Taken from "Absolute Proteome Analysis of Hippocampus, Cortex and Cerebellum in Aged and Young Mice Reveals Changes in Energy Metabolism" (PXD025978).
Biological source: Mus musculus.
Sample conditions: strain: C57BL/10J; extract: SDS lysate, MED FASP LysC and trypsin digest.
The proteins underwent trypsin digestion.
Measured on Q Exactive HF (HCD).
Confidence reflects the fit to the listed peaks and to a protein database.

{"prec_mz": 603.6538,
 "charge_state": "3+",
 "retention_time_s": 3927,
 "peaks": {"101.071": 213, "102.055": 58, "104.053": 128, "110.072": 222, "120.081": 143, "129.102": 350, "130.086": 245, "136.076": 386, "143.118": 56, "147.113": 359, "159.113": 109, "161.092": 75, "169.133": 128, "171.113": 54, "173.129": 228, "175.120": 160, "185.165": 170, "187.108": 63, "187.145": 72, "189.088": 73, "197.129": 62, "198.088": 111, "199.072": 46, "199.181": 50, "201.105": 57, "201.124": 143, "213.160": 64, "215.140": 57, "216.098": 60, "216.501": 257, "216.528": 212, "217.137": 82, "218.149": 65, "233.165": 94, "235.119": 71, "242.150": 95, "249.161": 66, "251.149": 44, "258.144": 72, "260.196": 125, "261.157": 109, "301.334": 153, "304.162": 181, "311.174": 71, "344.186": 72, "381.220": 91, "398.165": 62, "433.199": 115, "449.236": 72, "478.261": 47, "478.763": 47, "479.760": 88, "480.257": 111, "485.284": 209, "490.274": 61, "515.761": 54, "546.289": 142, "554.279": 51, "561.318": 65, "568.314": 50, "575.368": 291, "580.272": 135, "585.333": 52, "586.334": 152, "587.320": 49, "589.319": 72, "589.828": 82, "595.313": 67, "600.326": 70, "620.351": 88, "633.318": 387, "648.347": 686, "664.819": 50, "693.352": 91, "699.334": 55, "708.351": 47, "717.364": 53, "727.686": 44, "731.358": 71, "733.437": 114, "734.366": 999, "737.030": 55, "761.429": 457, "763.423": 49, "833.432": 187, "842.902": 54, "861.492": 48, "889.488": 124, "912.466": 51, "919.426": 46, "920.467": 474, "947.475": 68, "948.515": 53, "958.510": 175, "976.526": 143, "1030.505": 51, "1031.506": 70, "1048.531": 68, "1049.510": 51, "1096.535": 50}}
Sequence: NRTLYLQSVTSIEER (98%)
Modifications: none | Share of listed intensity explained: 54% | Backbone bonds with an ion: 11 of 14 | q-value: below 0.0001 | Residues the ladder does not order: N1-L4
Peak assignments:
Imm-Q 101.071
Imm-E 102.055
Imm-Y 136.076
internal SV-CO 159.113
internal TS-CO 161.092
internal VT-CO 173.129
y1 175.120
internal SV 187.108
internal TL-CO 187.145
internal TS 189.088
internal TL-H2O 197.129
internal QS-H2O 198.088
internal VT 201.124
internal TL 215.140
internal QS 216.098
internal LQ 242.150
y2 304.162
b6^2 381.220
y3 433.199
b8-H2O^2 479.760
b8-NH3^2 480.257
b4 485.284
y9-H2O^2 515.761
y4 546.289
a5 620.351
y5 633.318
b5 648.347
a6 733.437
y6 734.366
b6 761.429
y7 833.432
a7 861.492
b7 889.488
y8 920.467
b8-H2O 958.510
b8 976.526
y9-H2O 1030.505
y9-NH3 1031.506
y9 1048.531